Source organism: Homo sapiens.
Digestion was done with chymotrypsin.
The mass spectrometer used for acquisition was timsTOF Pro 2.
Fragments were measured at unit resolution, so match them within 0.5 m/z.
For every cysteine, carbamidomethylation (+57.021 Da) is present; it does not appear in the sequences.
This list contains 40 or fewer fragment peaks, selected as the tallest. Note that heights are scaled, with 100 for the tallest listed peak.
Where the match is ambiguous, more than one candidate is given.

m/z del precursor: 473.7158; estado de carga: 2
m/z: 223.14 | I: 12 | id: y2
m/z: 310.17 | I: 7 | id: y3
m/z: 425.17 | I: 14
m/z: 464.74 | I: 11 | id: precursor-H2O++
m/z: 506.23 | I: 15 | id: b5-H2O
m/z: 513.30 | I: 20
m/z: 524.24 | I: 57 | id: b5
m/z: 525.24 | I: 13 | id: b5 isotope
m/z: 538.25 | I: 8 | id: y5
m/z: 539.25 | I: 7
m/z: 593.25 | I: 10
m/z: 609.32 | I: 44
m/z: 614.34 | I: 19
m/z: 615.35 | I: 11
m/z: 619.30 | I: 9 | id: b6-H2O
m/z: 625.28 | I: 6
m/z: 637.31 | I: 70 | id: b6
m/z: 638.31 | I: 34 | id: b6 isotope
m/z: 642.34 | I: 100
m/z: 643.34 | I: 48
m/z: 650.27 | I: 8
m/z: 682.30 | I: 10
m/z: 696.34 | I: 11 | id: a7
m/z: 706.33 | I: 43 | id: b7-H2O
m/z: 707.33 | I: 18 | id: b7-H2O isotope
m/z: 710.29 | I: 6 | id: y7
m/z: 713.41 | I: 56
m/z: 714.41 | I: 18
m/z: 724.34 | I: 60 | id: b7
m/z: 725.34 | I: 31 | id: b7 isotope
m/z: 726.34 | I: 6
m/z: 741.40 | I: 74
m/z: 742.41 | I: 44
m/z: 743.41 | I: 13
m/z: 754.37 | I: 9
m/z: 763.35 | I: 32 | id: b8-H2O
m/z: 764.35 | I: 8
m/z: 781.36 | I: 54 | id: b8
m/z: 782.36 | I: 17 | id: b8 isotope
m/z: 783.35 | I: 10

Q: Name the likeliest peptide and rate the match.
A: VHGDDLSGF
Chance of being right: 99%

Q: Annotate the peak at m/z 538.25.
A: m/z: 538.25 | Ion: y5 | Description: the last 5 residues (DLSGF), charge 1+

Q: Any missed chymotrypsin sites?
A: 1, on the C-terminal side of L6.